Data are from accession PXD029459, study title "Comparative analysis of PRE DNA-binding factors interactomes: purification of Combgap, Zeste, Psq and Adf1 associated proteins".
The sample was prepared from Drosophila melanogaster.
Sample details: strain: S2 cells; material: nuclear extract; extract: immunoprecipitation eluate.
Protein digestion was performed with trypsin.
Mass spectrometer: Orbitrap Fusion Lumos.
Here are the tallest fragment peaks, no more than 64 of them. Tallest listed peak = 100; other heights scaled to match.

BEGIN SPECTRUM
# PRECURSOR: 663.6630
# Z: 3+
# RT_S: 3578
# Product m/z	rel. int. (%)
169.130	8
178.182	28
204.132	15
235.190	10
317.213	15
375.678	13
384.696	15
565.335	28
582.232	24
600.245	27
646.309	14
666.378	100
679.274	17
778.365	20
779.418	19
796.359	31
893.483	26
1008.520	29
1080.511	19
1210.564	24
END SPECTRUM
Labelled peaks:
y2 +GK: 204.132
y3 +L: 317.213
y5 +TF: 565.335
y6 +T: 666.378
y9 +DNL: 1008.520
b5: 600.245
b7 +PV: 796.359
b5-H2O: 582.232
b6-H2O: 679.274
b7-H2O: 778.365
Possible sequences:
1. EGEHFPVNADNLTTFLGK [90%]
Mods: none; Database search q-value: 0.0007; From protein: Lon protease homolog, mitochondrial (Lon, Q7KUT2)